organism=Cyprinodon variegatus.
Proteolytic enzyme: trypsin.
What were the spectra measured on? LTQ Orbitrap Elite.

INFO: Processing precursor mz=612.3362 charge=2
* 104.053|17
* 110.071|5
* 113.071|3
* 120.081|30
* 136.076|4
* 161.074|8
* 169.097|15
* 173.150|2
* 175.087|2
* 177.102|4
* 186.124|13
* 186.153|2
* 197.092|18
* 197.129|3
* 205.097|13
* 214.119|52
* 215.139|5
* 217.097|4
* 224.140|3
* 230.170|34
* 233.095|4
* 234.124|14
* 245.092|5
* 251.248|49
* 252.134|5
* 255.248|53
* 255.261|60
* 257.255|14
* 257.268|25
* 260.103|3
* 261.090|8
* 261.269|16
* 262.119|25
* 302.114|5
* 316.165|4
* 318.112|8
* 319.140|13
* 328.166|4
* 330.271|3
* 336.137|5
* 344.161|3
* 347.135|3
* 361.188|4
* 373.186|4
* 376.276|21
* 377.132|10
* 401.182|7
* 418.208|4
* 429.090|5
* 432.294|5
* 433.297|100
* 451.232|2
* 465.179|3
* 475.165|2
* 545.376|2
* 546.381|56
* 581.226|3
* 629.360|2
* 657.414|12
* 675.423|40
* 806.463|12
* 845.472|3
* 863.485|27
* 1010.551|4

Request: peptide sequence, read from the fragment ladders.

The precursor m/z of 612.3362 at charge 2+ translates to a neutral mass of 1222.658 Da.

From a start of water plus a proton (19.018), the y ions read from the C-terminal end:
y1 376.276: +357.258 = K(+229.16)
y2 433.297: +57.021 = G
y3 546.381: +113.084 = L/I
y4 675.423: +129.042 = E
y5 806.463: +131.040 = M
y6 863.485: +57.022 = G
y7 1010.551: +147.066 = F
Beyond the last y ion, up to the whole peptide (MH+): 213.11 = maybe G + R, or N + V; order not shown

Series: b; read from: N-terminus; start: a proton (1.007):
b2 214.119: +213.112 = maybe G + R, or N + V; order not shown
b3 361.188: +147.069 = F
b4 418.208: +57.020 = G

Reading, N- to C-terminus: {213.112}FGMELGK[TMT6plex] (unresolved stretches are given as masses). Leu and Ile weigh the same, so both are written L.

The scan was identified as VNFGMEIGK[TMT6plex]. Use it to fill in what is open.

Gap 213.112 -> VN (213.111)
The whole peptide comes to 1222.658 Da, against 1222.658 measured.

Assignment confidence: 0.99
Identified fragments: y1 (376.276) | y2 (433.297) | y3 (546.381) | y4 (675.423) | y5 (806.463) | y6 (863.485) | y7 (1010.551) | b2 (214.119) | b3 (361.188) | b4 (418.208) | y4-H2O (657.414) | y6-H2O (845.472) | b2-NH3 (197.092) | b3-NH3 (344.161) | b4-NH3 (401.182) | a2 (186.124) | internal FG-CO (177.102) | internal FG (205.097) | internal ME-CO (233.095) | internal NF-CO (234.124) | internal ME (261.090) | internal NF (262.119) | internal GME (318.112) | internal NFG (319.140) | internal FGM (336.137) | internal FGME (465.179) | M immonium (104.053) | F immonium (120.081) | intact tag (230.170)